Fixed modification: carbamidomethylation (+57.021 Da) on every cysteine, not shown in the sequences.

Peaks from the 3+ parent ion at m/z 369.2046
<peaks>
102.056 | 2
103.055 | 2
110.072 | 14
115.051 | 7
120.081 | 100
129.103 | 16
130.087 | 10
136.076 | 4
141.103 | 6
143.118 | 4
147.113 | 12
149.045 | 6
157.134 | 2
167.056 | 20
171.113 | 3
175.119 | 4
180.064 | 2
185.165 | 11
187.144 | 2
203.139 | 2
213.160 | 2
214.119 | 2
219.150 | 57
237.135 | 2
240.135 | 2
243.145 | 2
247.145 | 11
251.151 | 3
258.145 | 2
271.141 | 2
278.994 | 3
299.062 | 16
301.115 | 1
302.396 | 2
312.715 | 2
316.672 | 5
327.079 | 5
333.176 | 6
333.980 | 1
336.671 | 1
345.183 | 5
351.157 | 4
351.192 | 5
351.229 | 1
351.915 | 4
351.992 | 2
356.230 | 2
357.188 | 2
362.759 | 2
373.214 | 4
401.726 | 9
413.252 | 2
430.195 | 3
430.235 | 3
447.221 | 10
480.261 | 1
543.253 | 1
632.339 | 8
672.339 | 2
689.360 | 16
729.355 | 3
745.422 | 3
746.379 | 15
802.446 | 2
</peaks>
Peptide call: FVIGK[GG]NGEK
Posterior probability: 0.99
Mods: a diglycine remnant of ubiquitin on K5; Mass error: -0.7 ppm; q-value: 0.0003; Protein match: Vigilin (HDLBP, Q00341); Order taken from the database: F1-V2, G7-E8
Peak annotations:
- imm. E, 102.056
- imm. F, 120.081
- y1-H2O, 129.103
- y1-NH3, 130.087
- IG-CO internal, 143.118
- y1, 147.113
- IG internal, 171.113
- VI-CO internal, 185.165
- VI internal, 213.160
- a2, 219.150
- b2, 247.145
- y2-H2O, 258.145
- NGE internal, 301.115
- y3, 333.176
- y5-NH3^2, 336.671
- y5^2, 345.183
- K[GG]N internal, 357.188
- IGK[GG] internal, 413.252
- y4-NH3, 430.195
- y7^2, 430.235
- y4, 447.221
- K[GG]NGE internal, 543.253
- y5-NH3, 672.339
- y5, 689.360
- y6-NH3, 729.355
- y6, 746.379

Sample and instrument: This sample is of Homo sapiens origin. Conditions of this sample: strain: U2OS; material: cells; treatment: MG132 (proteasome inhibitor); dose: 10 µM; time: 4 h; medium: DMEM with 10% fetal bovine serum; extract: diGly (K-ε-GG) antibody enrichment; fraction: pool P2. The proteins underwent trypsin digestion. Acquisition: HCD on Q Exactive.